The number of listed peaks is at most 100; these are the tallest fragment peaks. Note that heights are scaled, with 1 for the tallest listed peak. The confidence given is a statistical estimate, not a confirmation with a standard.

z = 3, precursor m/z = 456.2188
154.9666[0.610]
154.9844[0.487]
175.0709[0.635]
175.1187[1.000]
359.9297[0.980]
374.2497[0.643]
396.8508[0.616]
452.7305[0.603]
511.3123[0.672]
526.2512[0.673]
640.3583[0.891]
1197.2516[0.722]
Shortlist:
  DSIM(+15.99)YTEHAKR [99%]
Mods: oxidation on M4; Formula: C57H91N17O20S; Calculated monoisotopic mass: 1365.6347 Da; Bonds covered: 6 of 10; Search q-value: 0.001; Residues whose order the peaks leave open: D1-I3, Y5-T6, A9-K10
Peak labels: y1 175.1187; y3 374.2497; y4 511.3123; y5 640.3583; y7(2+) 452.7305; y8(2+) 526.2512; a2 175.0709

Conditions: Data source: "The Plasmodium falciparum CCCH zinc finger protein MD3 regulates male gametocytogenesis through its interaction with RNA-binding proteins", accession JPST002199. Recorded for this sample: organism: Plasmodium falciparum. Protein cleavage by trypsin. Spectra were acquired by HCD fragmentation.